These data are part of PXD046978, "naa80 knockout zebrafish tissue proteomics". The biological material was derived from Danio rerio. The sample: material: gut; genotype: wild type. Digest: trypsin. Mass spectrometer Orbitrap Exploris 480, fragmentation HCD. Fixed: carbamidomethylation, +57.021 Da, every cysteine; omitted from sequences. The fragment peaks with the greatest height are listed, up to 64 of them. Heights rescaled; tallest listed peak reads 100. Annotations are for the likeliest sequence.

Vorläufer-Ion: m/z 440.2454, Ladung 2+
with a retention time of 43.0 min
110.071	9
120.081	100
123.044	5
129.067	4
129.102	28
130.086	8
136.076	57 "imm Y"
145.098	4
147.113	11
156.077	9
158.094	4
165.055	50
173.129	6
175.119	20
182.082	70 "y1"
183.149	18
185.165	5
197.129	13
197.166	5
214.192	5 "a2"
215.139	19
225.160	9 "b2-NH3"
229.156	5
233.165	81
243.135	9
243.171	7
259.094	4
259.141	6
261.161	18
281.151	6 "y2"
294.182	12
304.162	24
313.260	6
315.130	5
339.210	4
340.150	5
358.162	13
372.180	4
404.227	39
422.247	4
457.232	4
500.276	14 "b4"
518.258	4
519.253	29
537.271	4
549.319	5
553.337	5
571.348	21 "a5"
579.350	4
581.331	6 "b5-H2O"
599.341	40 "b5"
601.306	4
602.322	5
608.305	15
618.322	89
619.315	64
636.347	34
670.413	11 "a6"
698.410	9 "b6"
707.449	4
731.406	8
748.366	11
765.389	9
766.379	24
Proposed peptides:
1. KIEEVVY (90%)
Mods: none
Elemental formula: C41H66N8O13
Calculated mass: 878.4749 Da
Share of listed intensity explained: 22%
Bonds covered: 3 of 6
Observed mass: 878.476 Da